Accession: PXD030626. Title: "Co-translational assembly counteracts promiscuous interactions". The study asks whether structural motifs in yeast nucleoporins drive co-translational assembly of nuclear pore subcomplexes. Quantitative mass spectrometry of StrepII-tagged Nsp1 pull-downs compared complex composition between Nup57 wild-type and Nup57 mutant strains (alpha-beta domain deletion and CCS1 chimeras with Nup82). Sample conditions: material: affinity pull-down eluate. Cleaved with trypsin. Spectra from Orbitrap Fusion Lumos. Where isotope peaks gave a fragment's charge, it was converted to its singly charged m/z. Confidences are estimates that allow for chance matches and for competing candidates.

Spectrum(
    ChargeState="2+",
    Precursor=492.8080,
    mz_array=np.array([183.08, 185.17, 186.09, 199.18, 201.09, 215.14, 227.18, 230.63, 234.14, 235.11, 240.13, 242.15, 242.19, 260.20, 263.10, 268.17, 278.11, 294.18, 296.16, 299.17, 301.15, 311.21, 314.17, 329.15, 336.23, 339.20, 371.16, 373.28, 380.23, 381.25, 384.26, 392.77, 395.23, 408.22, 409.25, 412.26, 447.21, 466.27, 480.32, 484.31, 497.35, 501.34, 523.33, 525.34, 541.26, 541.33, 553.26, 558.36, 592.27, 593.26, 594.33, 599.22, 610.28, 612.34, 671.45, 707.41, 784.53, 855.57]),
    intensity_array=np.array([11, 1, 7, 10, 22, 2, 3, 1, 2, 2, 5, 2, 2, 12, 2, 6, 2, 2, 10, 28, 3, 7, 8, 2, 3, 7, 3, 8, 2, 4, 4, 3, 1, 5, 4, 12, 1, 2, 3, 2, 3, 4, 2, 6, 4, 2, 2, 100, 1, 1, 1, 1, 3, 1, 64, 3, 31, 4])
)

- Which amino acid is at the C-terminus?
  K (lysine).

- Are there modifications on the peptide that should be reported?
  No, none.

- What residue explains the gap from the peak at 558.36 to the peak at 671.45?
  Gap of 113.09 observed, consistent with residue mass 113.08 for leucine or isoleucine (L/I).

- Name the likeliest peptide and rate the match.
  EALLGQLLK
Chance of being right: 99%

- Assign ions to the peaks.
  558.36 [y5]; 671.45 [y6]; 784.53 [y7]; 299.17 [LGQ internal]; 201.09 [b2]; 260.20 [y2]; 412.26 [LLGQ internal]; 183.08 [b2-H2O]; 199.18 [LL-CO internal]; 296.16 [b3-H2O]; 373.28 [y3]; 314.17 [b3]; 186.09 [GQ internal]; 384.26 [y7-NH3²⁺]; 409.25 [b4-H2O]; 855.57 [y8]; 501.34 [y4]; 707.41 [b7-H2O]; 336.23 [y6²⁺]; 227.18 [LL internal]; 392.77 [y7²⁺]; 466.27 [b5-H2O]; 541.33 [y5-NH3]; 242.19 [y2-H2O]; 242.15 [QL internal]; 594.33 [b6-H2O]; 612.34 [b6]

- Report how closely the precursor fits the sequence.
  The calculated m/z equals 492.8080; accordingly, the error equals -0.1 ppm.

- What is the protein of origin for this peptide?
  Actin-like protein ARP9 (ARP9, Q05123), residues 347 to 355.

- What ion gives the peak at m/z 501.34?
  m/z 501.34: y4, the last 4 residues (QLLK), charge 1+.

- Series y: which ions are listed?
  y2, y3, y4, y5, y6, y7 and y8.